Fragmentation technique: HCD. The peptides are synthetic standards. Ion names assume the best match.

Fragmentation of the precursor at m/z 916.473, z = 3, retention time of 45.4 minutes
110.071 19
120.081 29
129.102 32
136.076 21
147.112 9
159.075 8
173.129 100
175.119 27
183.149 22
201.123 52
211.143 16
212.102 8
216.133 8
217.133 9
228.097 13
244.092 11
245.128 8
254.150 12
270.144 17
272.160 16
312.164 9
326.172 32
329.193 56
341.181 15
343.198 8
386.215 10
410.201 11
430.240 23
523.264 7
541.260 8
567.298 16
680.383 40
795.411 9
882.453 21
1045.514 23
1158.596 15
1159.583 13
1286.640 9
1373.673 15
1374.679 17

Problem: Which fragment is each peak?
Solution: 175.119 (y1), 329.193 (y3), 430.240 (y4), 567.298 (y5), 680.383 (y6), 795.411 (y7), 882.453 (y8), 1045.514 (y9), 523.264 (y9++), 1158.596 (y10), 1286.640 (y11), 1373.673 (y12), 201.123 (b2), 272.160 (b3), 1159.583 (b11), 312.164 (y3-NH3), 254.150 (b3-H2O), 341.181 (b4-H2O), 173.129 (a2), 159.075 (internal-AS), 183.149 (internal-PL-CO), 211.143 (internal-PL), 216.133 (internal-SK), 217.133 (internal-FP-CO), 244.092 (internal-DQ), 245.128 (internal-FP), 326.172 (internal-PLD), 541.260 (internal-PLDQS), 110.071 (Imm-H), 120.081 (Imm-F), 136.076 (Imm-Y), 1374.679 (y12 13C)

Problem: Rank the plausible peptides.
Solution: SLASSLFPLDQSKSQLYSDLHTPGR
Confidence in the match: 0.99

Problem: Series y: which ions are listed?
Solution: y1, y3, y4, y5, y6, y7, y8, y9, y10, y11 and y12.

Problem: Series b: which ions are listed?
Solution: b2, b3 and b11.